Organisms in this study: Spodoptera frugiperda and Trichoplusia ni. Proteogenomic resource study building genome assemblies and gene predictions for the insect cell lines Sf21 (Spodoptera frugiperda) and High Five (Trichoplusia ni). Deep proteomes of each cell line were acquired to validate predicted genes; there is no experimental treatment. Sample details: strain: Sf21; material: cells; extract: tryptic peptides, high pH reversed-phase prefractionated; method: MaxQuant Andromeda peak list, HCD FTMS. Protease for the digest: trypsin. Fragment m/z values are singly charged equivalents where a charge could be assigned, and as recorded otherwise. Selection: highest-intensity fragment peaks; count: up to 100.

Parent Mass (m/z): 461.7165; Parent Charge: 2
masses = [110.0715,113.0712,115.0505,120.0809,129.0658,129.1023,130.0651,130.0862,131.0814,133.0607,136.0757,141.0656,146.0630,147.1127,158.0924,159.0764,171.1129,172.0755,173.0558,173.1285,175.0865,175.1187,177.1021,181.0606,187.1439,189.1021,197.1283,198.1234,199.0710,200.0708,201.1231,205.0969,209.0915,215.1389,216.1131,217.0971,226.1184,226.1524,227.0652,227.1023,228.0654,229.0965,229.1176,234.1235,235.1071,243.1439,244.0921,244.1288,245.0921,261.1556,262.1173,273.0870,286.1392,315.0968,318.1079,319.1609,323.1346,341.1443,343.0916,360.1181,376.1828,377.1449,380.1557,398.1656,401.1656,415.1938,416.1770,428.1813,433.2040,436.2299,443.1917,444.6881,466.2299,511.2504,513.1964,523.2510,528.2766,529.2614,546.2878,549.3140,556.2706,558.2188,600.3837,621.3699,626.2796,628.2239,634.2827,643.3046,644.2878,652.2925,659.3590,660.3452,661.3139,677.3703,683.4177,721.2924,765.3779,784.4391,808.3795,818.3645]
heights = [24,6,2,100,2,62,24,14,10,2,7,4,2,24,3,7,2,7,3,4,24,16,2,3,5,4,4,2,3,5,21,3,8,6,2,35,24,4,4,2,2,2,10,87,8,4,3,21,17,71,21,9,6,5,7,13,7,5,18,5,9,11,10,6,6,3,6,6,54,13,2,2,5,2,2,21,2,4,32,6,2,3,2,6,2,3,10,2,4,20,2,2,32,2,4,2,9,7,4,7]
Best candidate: NFDIGDNK
Match confidence: near certain, 99%
Other possibilities: -
Mods: none | Calculated mass: 921.4192 Da | Bonds covered: 7 of 7 | Observed mass: 921.418 Da | Stretches of unproven order: none
Peak annotations:
ion	m/z
Imm-F	120.08
y1-H2O	129.10
y1-NH3	130.09
y1	147.11
internal IG	171.11
internal GD	173.06
internal DI-CO	201.12
internal DI	229.12
a2	234.12
y2-H2O	243.14
y2-NH3	244.13
b2-NH3	245.09
y2	261.16
b2	262.12
internal DIG	286.14
b3-NH3	360.12
y3	376.18
b3	377.14
internal DIGD	401.17
y4-H2O	415.19
y4-NH3	416.18
y4	433.20
y5-H2O	528.28
y5-NH3	529.26
y5	546.29
y6-H2O	643.30
y6-NH3	644.29
y6	661.31
y7	808.38